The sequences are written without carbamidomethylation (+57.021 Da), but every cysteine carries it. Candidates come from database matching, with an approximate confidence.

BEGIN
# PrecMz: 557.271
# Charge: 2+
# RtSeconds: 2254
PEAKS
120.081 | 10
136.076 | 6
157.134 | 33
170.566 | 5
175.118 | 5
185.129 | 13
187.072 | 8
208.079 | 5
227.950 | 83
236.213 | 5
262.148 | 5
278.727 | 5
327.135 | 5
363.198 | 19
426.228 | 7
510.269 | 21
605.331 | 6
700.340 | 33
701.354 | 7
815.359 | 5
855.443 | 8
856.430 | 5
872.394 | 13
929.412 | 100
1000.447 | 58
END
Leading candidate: LAGGDW[Trp->Kynurenin]FTSR, probability 90%
Matched intensity: 67%; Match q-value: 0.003; Stretches of unproven order: none
Peak annotations: 929.412 = y8, 1000.447 = y9, 157.134 = a2, 700.340 = y5, 510.269 = y4, 363.198 = y3, 872.394 = y7, 185.129 = b2, 120.081 = imm F, 815.359 = y6, 175.118 = y1, 262.148 = y2

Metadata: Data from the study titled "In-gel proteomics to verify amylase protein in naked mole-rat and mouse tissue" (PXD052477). Species listed for the study: Mus musculus and Heterocephalus glaber. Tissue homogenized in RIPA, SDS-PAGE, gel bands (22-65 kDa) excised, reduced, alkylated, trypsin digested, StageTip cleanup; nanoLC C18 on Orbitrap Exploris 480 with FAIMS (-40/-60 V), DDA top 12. Sample conditions: extract: in-gel tryptic digest. Proteins were proteolysed with trypsin. The instrument in this experiment was Orbitrap Exploris 480; ions were fragmented by HCD.